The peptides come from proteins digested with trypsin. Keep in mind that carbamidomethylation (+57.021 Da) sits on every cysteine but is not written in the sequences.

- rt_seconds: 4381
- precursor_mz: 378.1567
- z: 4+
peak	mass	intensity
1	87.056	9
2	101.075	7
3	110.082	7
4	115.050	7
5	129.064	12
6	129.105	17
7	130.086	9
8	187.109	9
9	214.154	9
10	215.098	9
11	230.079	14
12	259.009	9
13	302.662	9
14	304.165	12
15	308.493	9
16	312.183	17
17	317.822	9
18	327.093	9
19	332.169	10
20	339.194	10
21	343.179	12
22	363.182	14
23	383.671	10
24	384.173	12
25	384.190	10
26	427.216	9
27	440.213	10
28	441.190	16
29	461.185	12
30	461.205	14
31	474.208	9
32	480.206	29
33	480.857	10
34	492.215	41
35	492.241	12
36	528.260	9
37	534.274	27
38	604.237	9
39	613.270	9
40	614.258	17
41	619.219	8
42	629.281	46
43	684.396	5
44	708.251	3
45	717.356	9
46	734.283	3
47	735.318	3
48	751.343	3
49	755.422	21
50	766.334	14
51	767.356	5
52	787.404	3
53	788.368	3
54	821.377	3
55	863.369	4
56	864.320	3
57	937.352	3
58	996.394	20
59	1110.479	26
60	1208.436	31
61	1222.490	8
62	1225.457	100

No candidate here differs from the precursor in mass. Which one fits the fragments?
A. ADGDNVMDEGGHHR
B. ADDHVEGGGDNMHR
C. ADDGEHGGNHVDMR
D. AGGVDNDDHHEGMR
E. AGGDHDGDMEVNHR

(D)

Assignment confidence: confident, 99%
Assignments: 363.182 [y(3)], 492.215 [y(4)], 629.281 [y(5)], 766.334 [y(6)], 383.671 [y(6)²⁺], 441.190 [y(7)²⁺], 996.394 [y(8)], 1225.457 [y(10)], 461.185 [y(12)³⁺], 480.206 [y(13)³⁺], 129.064 [b(2)], 474.208 [y(4)-H2O], 863.369 [y(7)-H2O], 1208.436 [y(10)-NH3], 604.237 [y(10)-H2O²⁺], 864.320 [b(9)-NH3], 115.050 [GG internal], 87.056 [Imm-N]